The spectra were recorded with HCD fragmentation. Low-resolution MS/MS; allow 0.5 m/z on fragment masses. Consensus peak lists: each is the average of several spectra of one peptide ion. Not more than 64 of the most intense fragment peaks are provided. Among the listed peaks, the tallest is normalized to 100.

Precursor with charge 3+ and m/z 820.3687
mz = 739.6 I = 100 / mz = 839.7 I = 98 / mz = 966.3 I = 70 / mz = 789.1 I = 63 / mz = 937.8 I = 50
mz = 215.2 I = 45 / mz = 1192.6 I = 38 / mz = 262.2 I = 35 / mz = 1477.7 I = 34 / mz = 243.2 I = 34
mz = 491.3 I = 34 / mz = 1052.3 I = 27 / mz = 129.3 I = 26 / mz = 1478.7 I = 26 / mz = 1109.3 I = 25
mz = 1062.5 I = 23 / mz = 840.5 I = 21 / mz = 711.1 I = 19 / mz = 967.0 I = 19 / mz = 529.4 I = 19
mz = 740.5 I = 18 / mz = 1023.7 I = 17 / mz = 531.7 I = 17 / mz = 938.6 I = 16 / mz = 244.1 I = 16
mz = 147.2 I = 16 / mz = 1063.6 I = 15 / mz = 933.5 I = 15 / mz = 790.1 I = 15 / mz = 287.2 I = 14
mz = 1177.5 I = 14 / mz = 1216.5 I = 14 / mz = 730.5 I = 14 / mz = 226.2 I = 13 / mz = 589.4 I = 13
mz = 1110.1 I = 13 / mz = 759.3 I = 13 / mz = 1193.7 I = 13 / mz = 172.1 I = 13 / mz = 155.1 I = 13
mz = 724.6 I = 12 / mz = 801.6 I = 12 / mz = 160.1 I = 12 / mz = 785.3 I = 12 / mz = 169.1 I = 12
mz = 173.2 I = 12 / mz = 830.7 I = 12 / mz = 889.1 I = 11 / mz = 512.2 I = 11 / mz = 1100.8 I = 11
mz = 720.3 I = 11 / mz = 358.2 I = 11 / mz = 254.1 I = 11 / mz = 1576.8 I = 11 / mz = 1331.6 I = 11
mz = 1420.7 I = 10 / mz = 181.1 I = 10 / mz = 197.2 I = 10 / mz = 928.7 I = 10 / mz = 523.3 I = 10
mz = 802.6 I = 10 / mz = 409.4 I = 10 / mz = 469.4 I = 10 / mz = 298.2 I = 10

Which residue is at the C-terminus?
Lysine, written K.

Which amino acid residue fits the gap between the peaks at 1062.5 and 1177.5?
The residue mass of aspartate (D) is 115.0, which matches the gap of 115.0.

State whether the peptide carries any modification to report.
Negative.

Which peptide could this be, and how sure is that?
LENGDGPVTVGGSVDEGRGGDGGDDK - confident, 99%

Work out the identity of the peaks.
147.2 is y1, 262.2 is y2, 491.3 is y5, 720.3 is y8, 933.5 is y10, 1062.5 is y11, 1177.5 is y12, 589.4 is y12 2+, 1420.7 is y15, 711.1 is y15 2+, 1477.7 is y16, 739.6 is y16 2+, 1576.8 is y17, 789.1 is y17 2+, 839.7 is y18 2+, 889.1 is y19 2+, 937.8 is y20 2+, 966.3 is y21 2+, 1023.7 is y22 2+, 1052.3 is y23 2+, 1109.3 is y24 2+, 243.2 is b2, 529.4 is b5, 730.5 is y16-H2O 2+, 928.7 is y20-H2O 2+, 512.2 is b5-NH3, 215.2 is a2, 1063.6 is y11 M+1, 1478.7 is y16 M+1

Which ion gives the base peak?
At m/z 739.6 the ion is y16 2+, which denotes the last 16 residues (GGSVDEGRGGDGGDDK), charge 2+.

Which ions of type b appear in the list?
b2 and b5.

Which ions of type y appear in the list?
y1, y2, y5, y8, y10, y11, y12, y15, y16, y17, y18, y19, y20, y21, y22, y23 and y24.

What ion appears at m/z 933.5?
The identity of the m/z 933.5 peak is y10: the last 10 residues (GRGGDGGDDK), charge 1+.